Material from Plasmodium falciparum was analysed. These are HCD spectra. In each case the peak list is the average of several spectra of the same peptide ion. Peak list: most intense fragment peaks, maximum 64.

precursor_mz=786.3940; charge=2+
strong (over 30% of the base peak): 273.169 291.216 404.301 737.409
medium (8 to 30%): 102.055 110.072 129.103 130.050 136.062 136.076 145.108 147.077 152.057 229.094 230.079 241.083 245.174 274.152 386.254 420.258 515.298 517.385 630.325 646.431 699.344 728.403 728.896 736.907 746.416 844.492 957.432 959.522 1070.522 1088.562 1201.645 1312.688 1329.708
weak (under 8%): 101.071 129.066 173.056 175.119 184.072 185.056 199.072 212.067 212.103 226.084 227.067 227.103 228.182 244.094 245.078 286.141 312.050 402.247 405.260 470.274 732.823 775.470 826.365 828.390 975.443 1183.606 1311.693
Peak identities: 291.216 is y1, 404.301 is y2, 517.385 is y3, 646.431 is y4, 775.470 is y5, 273.169 is b1, 386.254 is b2, 515.298 is b3, 630.325 is b4, 844.492 is y6-H3PO4, 959.522 is y7-H3PO4, 1088.562 is y8-H3PO4, 1201.645 is y9-H3PO4, 699.344 is b5-H3PO4, 828.390 is b6-H3PO4, 957.432 is b7-H3PO4, 1070.522 is b8-H3PO4, 1183.606 is b9-H3PO4, 245.174 is a1, 737.409 is p-H3PO4^2+, 227.067 is ED-H2O internal, 245.078 is ED internal, 101.071 is immonium Q, 102.055 is immonium E, 145.108 is intact tag
ID: [+144.1021]-QIEDS[+79.9663]EEIIK[+144.1021], near certain
Molecular formula: C59[13C]6H111N14[15N]2O26P
Calculated monoisotopic mass: 1570.7735 Da
Matched intensity: 61%
Bond coverage: 9 of 9
Order taken from the database: none